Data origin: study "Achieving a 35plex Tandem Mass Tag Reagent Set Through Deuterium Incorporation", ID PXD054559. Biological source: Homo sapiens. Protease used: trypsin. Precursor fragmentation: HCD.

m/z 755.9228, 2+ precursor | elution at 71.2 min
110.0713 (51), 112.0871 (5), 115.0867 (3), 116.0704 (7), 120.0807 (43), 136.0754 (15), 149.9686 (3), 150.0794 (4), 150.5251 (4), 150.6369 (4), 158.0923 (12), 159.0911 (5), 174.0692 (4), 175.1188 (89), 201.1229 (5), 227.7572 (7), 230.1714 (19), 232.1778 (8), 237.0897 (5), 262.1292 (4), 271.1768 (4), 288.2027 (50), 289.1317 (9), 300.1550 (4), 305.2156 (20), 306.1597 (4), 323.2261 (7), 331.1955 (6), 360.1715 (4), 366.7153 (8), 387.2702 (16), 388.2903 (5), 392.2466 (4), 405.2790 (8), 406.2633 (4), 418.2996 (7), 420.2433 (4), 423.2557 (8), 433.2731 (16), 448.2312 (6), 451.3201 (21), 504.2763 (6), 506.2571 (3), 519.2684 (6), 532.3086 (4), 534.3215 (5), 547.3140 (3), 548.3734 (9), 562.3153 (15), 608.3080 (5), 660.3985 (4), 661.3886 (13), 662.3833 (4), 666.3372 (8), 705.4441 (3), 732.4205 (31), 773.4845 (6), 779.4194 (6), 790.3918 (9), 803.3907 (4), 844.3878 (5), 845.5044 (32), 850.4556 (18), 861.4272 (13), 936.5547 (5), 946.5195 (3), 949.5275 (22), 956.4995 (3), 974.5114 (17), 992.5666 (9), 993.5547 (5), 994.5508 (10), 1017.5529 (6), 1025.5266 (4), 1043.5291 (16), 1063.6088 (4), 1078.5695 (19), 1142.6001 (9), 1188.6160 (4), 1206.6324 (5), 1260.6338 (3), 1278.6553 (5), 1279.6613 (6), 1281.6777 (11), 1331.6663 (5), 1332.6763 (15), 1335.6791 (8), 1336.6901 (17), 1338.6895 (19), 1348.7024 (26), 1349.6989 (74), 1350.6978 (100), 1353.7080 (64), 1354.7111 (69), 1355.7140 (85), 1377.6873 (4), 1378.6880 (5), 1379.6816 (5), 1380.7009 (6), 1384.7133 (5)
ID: [TMTpro]-QEVALFAAAMR (confidence 99%)
Modifications: a TMTpro tag on the N-terminus; Cleavages seen: 9 of 10; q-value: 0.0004; From protein: Acetoacetyl-CoA synthetase (AACS, Q86V21); Protein positions: 136-146; Protein's organism: Homo sapiens; Precursor neutral mass: 1509.831 Da; Order not shown by the fragments: none
Ion assignments:
112.09 → immonium R-NH3
120.08 → immonium F
158.09 → y1-NH3
175.12 → y1
289.13 → y2-NH3
300.16 → int EVA
305.22 → cleaved tag
306.16 → y2
360.17 → y3-NH3
405.28 → a1
433.27 → b1
448.23 → y4
519.27 → y5
534.32 → a2
562.32 → b2
661.39 → b3
666.34 → y6
732.42 → b4
779.42 → y7
845.50 → b5
850.46 → y8
949.53 → y9
992.57 → b6
1063.61 → b7
1078.57 → y10